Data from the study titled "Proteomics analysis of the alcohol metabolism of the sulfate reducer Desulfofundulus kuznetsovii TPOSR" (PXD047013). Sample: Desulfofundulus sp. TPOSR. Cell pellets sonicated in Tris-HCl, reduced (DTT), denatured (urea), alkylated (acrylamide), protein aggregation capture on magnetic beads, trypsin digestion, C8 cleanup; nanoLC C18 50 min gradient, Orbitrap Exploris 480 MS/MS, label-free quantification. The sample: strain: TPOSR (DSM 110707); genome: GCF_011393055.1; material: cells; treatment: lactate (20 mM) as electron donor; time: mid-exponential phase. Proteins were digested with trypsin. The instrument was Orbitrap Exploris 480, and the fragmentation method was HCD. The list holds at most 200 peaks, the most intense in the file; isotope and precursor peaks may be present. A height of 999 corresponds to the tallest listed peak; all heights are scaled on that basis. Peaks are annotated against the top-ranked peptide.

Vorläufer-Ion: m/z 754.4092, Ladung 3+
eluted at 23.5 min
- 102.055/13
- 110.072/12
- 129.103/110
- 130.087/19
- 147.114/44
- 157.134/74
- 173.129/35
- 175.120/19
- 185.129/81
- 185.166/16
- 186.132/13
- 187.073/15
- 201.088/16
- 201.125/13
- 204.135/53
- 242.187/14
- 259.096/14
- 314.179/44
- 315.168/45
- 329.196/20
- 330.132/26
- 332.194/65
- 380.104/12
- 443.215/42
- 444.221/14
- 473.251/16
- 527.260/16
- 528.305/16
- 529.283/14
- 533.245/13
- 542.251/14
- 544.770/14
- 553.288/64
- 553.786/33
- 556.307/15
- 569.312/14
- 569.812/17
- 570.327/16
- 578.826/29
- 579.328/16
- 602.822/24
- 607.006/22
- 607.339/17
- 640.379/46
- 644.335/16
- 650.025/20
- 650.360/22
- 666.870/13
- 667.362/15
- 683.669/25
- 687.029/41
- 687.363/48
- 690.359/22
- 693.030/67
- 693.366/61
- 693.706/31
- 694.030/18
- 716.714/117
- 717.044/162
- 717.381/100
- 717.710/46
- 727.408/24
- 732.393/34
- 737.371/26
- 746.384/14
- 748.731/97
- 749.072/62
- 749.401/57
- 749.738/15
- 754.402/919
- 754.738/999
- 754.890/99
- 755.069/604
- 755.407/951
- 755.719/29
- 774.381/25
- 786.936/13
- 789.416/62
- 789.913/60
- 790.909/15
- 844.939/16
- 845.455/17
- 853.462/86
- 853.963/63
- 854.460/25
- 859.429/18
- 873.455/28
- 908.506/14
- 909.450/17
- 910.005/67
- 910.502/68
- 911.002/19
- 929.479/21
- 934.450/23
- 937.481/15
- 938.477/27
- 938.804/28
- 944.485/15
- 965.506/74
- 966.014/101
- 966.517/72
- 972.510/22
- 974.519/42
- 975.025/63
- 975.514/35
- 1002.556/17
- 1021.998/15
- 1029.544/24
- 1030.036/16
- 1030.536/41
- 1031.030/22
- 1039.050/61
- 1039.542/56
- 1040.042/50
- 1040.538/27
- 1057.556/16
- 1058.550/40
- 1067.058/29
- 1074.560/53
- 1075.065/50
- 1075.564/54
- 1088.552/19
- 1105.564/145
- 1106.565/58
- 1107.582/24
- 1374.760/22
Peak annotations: {"102.055": "immonium E", "129.103": "y1-H2O", "130.087": "y1-NH3", "147.114": "y1", "157.134": "a2", "185.129": "b2", "186.132": "b2 M+1", "201.088": "internal AE", "204.135": "y2", "242.187": "internal LK", "259.096": "internal EE", "315.168": "y3-NH3", "330.132": "internal AEE", "332.194": "y3", "443.215": "b4", "444.221": "b4 M+1", "528.305": "a5", "529.283": "b9^2", "544.770": "y9-NH3^2", "553.288": "y9^2", "553.786": "y9^2 M+1", "556.307": "b5", "569.812": "b10-H2O^2", "578.826": "b10^2", "579.328": "b10^2 M+1", "602.822": "y10^2", "666.870": "y11^2", "667.362": "b6-NH3", "693.030": "y17^3", "693.366": "y17^3 M+1", "693.706": "y17^3 M+2", "716.714": "y18^3", "717.044": "y18^3 M+1", "717.381": "y18^3 M+2", "717.710": "y18^3 M+3", "732.393": "y12^2", "748.731": "precursor-NH3^3", "749.072": "precursor-NH3^3 M+1", "749.401": "precursor-NH3^3 M+2", "749.738": "precursor-NH3^3 M+3", "754.402": "precursor^3", "754.738": "precursor^3 M+1", "755.069": "precursor^3 M+2", "755.407": "precursor^3 M+3", "774.381": "internal PYRLED", "786.936": "b13^2", "789.416": "y13^2", "789.913": "y13^2 M+1", "844.939": "y14-NH3^2", "845.455": "y7", "853.462": "y14^2", "853.963": "y14^2 M+1", "854.460": "y14^2 M+2", "910.005": "y15^2", "910.502": "y15^2 M+1", "911.002": "y15^2 M+2", "929.479": "b8", "965.506": "b16^2", "966.014": "y16-NH3^2", "966.517": "y16-NH3^2 M+1", "974.519": "y16^2", "975.025": "y16^2 M+1", "1029.544": "b17^2", "1030.536": "y17-NH3^2", "1031.030": "y17-NH3^2 M+1", "1039.050": "y17^2", "1074.560": "y18^2", "1075.065": "y18^2 M+1", "1075.564": "y18^2 M+2", "1088.552": "y9-NH3", "1105.564": "y9", "1106.565": "y9 M+1"}
Suggested sequence: IAEELKNMKVPYRLEDQGK
Probability correct: 0.99
PTMs: none; Elemental formula: C99H165N27O31S; Calculated monoisotopic mass: 2260.1886 Da; Precursor mass error: +7.6 ppm; Explained intensity: 83%; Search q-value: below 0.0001; Protein match: Flagellar M-ring protein (fliF, A0A6N7IN60); Observed mass: 2260.206 Da